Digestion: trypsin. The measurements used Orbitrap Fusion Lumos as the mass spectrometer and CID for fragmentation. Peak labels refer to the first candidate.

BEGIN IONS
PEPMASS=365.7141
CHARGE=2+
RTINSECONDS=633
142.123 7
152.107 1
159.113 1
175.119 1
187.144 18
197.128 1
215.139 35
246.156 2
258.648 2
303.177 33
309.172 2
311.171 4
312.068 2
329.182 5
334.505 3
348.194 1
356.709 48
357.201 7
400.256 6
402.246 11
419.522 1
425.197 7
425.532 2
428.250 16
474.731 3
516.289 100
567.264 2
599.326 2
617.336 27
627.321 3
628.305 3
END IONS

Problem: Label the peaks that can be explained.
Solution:
516.289  y5
356.709  prec-H2O^2
215.139  b2
303.177  y3
617.336  y6
187.144  a2
428.250  b4
402.246  y4
357.201  prec-NH3^2
400.256  a4
329.182  b3
311.171  b3-H2O
309.172  y6^2
246.156  y2
599.326  y6-H2O
258.648  y5^2
175.119  y1
197.128  b2-H2O

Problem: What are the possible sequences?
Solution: ITNVGAR
Estimated probability: 99%

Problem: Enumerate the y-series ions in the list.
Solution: y1, y2, y3, y4, y5 and y6.